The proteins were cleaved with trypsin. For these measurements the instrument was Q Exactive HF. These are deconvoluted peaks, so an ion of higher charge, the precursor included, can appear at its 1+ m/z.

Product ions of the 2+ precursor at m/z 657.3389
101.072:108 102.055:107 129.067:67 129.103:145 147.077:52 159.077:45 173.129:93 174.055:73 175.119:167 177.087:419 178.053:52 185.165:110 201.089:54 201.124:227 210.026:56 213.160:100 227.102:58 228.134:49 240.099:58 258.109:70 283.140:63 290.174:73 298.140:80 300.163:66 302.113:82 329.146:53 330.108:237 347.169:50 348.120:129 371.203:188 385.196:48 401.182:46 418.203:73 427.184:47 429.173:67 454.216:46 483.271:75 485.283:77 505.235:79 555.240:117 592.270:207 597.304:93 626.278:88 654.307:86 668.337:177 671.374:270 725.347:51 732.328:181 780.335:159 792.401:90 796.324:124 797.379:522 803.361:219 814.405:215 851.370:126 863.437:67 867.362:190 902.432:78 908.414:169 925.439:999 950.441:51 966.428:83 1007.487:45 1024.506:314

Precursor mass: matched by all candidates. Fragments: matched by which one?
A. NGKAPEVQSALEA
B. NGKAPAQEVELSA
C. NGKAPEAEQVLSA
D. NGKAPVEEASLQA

Option: C; peptide: NGKAPEAEQVLSA.

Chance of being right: 99%
Fragment ions: 101.07 [imm(Q)], 102.06 [imm(E)], 159.08 [y2-H2O], 177.09 [y2], 283.14 [b3-NH3], 290.17 [y3], 298.14 [int. APE], 300.16 [b3], 329.15 [int. AEQ], 371.20 [b4], 427.18 [int. PEAE], 454.22 [b9-H2O++], 555.24 [int. PEAEQ], 597.30 [b6], 654.31 [int. PEAEQV], 668.34 [b7], 797.38 [b8], 908.41 [b9-NH3], 925.44 [b9], 1007.49 [b10-NH3], 1024.51 [b10]